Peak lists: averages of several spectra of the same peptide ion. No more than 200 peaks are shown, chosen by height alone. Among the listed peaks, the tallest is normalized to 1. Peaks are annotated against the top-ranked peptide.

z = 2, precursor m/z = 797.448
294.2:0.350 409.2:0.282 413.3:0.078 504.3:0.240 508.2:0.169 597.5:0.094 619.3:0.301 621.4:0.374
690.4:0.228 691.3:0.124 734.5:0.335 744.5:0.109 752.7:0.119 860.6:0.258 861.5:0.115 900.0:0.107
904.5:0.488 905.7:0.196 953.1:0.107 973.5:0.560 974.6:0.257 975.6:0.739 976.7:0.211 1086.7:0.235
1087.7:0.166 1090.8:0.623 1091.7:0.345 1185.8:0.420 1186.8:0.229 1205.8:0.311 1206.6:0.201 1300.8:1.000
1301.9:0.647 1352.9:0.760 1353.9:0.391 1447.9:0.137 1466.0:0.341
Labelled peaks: 294.2 is y2 | 409.2 is y3 | 508.2 is y4 | 621.4 is y5 | 734.5 is y6 | 904.5 is y8 | 975.6 is y9 | 1090.8 is y10 | 1205.8 is y11 | 1352.9 is y12 | 1466.0 is y13 | 504.3 is b4 | 619.3 is b5 | 690.4 is b6 | 860.6 is b8 | 973.5 is b9 | 1086.7 is b10 | 1185.8 is b11 | 1300.8 is b12 | 1447.9 is b13 | 691.3 is b6 iso1 | 861.5 is b8 iso1 | 974.6 is b9 iso1 | 976.7 is y9 iso1 | 1087.7 is b10 iso1 | 1091.7 is y10 iso1 | 1186.8 is b11 iso1 | 1301.9 is b12 iso1 | 1353.9 is y12 iso1
Sequence: KLFDDAGLILVDFK
Certainty: very high, 99%
Calculated mass: 1592.8814 Da
Intensity explained: 91%
Cleavages seen: 12 of 13
Taxon: Escherichia coli
Residues whose order the peaks leave open: G7-L8

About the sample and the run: The sample derives from Escherichia coli. The method of fragmentation was CID. Fragments were measured at unit resolution, so match them within 0.5 m/z.